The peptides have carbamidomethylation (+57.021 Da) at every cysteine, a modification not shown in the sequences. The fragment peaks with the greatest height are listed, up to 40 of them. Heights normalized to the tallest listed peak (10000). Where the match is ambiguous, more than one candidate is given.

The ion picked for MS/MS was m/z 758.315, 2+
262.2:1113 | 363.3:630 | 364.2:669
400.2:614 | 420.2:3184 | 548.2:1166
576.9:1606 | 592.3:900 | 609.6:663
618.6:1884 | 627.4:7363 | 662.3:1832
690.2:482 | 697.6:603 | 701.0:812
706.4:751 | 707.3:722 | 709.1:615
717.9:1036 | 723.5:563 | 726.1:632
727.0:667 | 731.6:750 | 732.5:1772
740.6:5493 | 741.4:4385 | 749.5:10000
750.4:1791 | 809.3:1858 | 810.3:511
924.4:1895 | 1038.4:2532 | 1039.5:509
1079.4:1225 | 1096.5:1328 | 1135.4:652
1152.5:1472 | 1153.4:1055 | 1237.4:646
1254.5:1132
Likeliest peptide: DFTNNDM[+15.9949]NQGTSR
Match probability: 99%
Lower-ranked matches: none
PTMs: oxidation on M7
Elemental formula: C58H90N20O26S
Intensity explained: 65%
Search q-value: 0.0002
Ion assignments:
262.2:1113 = y2 | 363.3:630 = y3 | 364.2:669 = b3
400.2:614 = unknown | 420.2:3184 = y4 | 548.2:1166 = y5
576.9:1606 = y10++ | 592.3:900 = b5 | 609.6:663 = unknown
618.6:1884 = unknown | 627.4:7363 = y11++ | 662.3:1832 = y6
690.2:482 = b6-NH3 | 697.6:603 = unknown | 701.0:812 = y12++
706.4:751 = unknown | 707.3:722 = b6 | 709.1:615 = unknown
717.9:1036 = unknown | 723.5:563 = unknown | 726.1:632 = unknown
727.0:667 = unknown | 731.6:750 = unknown | 732.5:1772 = unknown
740.6:5493 = unknown | 741.4:4385 = unknown | 749.5:10000 = prec-H2O++
750.4:1791 = unknown | 809.3:1858 = y7 | 810.3:511 = y7 isotope
924.4:1895 = y8 | 1038.4:2532 = y9 | 1039.5:509 = y9 isotope
1079.4:1225 = b9-NH3 | 1096.5:1328 = b9 | 1135.4:652 = unknown
1152.5:1472 = y10 | 1153.4:1055 = unknown | 1237.4:646 = b11-NH3
1254.5:1132 = b11

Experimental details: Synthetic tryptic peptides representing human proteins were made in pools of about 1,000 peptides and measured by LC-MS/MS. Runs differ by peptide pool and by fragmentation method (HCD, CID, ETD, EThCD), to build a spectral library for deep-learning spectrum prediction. Sample conditions: run type: standard; material: synthetic tryptic peptide pool. The instrument in this experiment was Orbitrap Fusion ETD; ions were fragmented by CID. Fragment tolerance: 0.5 m/z. Origin: chemical peptide synthesis.